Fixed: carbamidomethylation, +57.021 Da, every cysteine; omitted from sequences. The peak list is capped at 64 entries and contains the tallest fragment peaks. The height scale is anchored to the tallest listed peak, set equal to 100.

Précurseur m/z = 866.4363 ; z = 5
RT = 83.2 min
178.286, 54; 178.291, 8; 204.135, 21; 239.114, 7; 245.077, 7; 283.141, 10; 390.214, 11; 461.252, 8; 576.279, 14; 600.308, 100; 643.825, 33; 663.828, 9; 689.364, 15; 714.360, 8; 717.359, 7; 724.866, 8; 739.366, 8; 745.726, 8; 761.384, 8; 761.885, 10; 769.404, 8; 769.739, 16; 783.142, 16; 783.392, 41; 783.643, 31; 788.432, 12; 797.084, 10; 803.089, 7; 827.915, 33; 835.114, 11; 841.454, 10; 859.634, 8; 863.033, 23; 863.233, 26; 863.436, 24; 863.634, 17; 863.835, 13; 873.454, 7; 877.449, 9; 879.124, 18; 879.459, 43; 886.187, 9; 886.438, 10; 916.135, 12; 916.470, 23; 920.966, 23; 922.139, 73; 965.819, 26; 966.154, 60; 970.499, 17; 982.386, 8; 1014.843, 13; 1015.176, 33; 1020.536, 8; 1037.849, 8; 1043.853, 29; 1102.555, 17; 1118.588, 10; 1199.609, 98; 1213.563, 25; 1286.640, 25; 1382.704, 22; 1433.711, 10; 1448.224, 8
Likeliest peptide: HTSFQIKPEQYNIVGEHLLATLDEMFSPGQEVLDAWGK (probable)
Molecular formula: C196H295N49O60S | Theoretical neutral mass: 4327.1260 Da | Mass error: +4.4 ppm | Share of listed intensity explained: 64% | Bond coverage: 17 of 37 | Protein match: Flavohemoprotein (hmp, Q7ABK6) | Neutral mass: 4327.145 Da
Ions assigned: y2+ (204.135), b2+ (239.114), int DE (245.077), int PGQ (283.141), y3+ (390.214), y4+ (461.252), y5+ (576.279), y11++ (600.308), y12++ (643.825), y6+ (689.364), b6+ (714.360), y13++ (717.359), b19+++ (745.726), b20+++ (769.404), b20+++ 13C (769.739), y7+ (788.432), b21+++ (803.089), p-NH3^5 (863.033), p-NH3^5 13C (863.233), b15-NH3++ (863.436), b23+++ (879.124), b23+++ 13C (879.459), b24+++ (922.139), b25+++ (965.819), b25+++ 13C (966.154), b26+++ (1014.843), b26+++ 13C (1015.176), b27+++ (1043.853), y10+ (1102.555), y11+ (1199.609), y12+ (1286.640), b24++ (1382.704), y13+ (1433.711), b25++ (1448.224)

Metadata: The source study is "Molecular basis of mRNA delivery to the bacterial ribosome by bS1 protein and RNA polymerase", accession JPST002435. Sample organism: Escherichia coli. Sample details: fraction: peptide SEC fraction 5. Enzymatic digestion was performed using trypsin. Spectra were acquired by HCD fragmentation; the instrument was Orbitrap Fusion Lumos.